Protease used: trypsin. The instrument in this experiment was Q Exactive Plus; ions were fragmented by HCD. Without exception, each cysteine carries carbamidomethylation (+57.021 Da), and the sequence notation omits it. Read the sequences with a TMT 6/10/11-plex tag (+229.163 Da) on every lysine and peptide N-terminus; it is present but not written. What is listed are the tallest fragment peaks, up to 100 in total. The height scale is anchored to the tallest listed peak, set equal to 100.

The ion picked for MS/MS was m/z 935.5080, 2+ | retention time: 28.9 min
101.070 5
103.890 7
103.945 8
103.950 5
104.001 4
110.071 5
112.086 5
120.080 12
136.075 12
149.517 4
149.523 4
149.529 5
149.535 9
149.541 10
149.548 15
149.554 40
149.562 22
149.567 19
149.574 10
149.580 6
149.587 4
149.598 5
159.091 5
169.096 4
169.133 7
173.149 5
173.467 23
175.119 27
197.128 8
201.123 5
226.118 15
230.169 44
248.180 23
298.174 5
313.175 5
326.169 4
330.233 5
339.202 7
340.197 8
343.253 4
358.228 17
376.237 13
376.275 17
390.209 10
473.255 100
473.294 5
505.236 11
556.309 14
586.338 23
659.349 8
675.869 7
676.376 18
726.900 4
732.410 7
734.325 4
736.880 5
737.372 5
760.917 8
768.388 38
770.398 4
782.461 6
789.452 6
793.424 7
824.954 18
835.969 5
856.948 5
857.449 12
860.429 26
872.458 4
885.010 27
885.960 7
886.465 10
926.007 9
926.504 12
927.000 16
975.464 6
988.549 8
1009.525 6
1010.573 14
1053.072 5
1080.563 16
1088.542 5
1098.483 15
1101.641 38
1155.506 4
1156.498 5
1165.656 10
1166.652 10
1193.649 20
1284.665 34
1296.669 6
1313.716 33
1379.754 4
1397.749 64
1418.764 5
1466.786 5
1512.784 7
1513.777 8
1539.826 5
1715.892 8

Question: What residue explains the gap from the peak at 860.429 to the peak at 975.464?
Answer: gap=115.035; residue=aspartate (D); residue mass=115.027

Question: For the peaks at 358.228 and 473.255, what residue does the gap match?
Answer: That is a gap of 115.027, so it matches asparagine (N) with deamidation (residue mass 115.027).

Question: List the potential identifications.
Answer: QN[Deamidated]LPVIDQSNLWGR [fairly high]

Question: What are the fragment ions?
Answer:
101.070: imm. Q
112.086: imm. R-NH3
159.091: imm. W
175.119: y(1)
230.169: tag ion
326.169: internal N[Deamidated]LP
330.233: a(1)
358.228: b(1)
473.255: b(2)
586.338: b(3)
782.461: b(5)
860.429: y(7)
926.504: p-H2O++
927.000: p-H2O++ 13C
975.464: y(8)
1010.573: b(7)
1088.542: y(9)
1284.665: y(11)
1379.754: y(12)-H2O
1397.749: y(12)
1512.784: y(13)
1513.777: y(13) 13C

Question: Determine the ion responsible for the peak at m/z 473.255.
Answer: The ion b(2) accounts for m/z 473.255: the first 2 residues (QN), charge 1+.

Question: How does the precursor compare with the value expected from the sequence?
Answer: The theoretical m/z is 935.5047, which gives an error of +3.6 ppm.